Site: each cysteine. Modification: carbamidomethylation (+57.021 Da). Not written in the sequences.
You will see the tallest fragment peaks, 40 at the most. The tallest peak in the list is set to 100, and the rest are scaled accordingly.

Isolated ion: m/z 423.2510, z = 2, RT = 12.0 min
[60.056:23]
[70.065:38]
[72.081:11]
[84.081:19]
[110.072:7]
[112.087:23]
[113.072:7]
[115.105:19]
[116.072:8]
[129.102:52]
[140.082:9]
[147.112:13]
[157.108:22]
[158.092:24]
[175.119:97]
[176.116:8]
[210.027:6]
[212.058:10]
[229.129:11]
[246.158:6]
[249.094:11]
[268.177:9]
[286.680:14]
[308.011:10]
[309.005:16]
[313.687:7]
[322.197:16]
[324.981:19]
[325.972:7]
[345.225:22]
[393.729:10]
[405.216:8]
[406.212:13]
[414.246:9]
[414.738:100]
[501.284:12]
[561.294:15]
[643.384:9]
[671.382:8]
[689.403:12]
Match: RKSEVAR (0.99)
PTMs: none
Theoretical neutral mass: 844.4879 Da
Precursor error: -0.5 ppm
Protein: Small ribosomal subunit protein bS21 (rpsU, P66524)
Species: Streptococcus pneumoniae
Measured neutral mass: 844.487 Da
Annotation: {"414.738": "parent-NH3^2", "175.119": "y(1)", "158.092": "y(1)-NH3", "112.087": "immonium R-NH3", "345.225": "y(3)", "157.108": "y(1)-H2O", "84.081": "immonium K-NH3", "561.294": "y(5)", "689.403": "y(6)", "501.284": "b(4)", "229.129": "y(2)-NH3", "72.081": "immonium V", "414.246": "parent-H2O^2", "268.177": "b(2)-NH3", "671.382": "b(6)", "246.158": "y(2)"}

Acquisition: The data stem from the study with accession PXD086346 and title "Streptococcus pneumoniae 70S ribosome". The sample was prepared from Streptococcus pneumoniae TIGR4. Conditions of this sample: strain: TIGR4; material: purified 70S ribosome; extract: in-gel trypsin digest, three gel slices. The sample was digested using trypsin. Acquisition instrument: Q Exactive HF.